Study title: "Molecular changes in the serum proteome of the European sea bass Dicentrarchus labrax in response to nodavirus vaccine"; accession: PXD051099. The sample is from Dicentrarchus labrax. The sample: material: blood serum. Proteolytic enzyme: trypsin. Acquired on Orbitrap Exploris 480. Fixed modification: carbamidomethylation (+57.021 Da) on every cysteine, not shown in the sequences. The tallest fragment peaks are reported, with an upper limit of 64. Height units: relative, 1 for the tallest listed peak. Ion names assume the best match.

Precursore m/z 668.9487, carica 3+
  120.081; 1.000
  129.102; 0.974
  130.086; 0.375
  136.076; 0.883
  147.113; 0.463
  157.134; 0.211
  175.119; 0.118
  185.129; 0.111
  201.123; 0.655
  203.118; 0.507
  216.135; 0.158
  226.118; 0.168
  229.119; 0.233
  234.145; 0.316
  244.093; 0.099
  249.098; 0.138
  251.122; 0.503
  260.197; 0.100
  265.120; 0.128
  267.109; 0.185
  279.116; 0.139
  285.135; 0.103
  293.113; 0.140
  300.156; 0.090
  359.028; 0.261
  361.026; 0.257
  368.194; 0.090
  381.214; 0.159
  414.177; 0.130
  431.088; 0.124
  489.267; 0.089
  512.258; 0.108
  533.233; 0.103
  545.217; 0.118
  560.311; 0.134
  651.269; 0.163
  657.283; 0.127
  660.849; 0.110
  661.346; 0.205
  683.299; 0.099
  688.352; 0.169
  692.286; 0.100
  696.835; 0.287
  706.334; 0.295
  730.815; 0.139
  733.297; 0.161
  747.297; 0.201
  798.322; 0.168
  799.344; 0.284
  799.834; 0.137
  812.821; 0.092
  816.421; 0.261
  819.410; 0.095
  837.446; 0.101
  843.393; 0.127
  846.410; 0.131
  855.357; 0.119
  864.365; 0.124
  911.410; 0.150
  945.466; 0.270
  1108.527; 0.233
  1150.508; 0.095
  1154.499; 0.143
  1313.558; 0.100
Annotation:
- 147.113: y(1)
- 234.145: y(2)
- 381.214: y(3)
- 512.258: y(4)
- 706.334: y(6)
- 843.393: y(7)
- 1313.558: y(10)
- 657.283: y(10)^2
- 730.815: y(11)^2
- 799.344: y(12)^2
- 533.233: y(12)^3
- 279.116: b(2)
- 545.217: b(4)
- 692.286: b(5)
- 855.357: b(6)
- 747.297: b(11)^2
- 812.821: b(12)^2
- 129.102: y(1)-H2O
- 130.086: y(1)-NH3
- 216.135: y(2)-H2O
- 251.122: a(2)
- 249.098: internal EH-H2O
- 267.109: internal EH
- 285.135: internal HF
- 414.177: internal EHF
- 120.081: imm(F)
- 136.076: imm(Y)
Putative peptide: FMEHFYCFHGHMFSK (secure, 99%)
PTMs: only the fixed ones
Share of listed intensity explained: 53%
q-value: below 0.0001
Observed mass: 2003.824 Da
Stretches of unproven order: F1-M2, C7-F8, G10-H11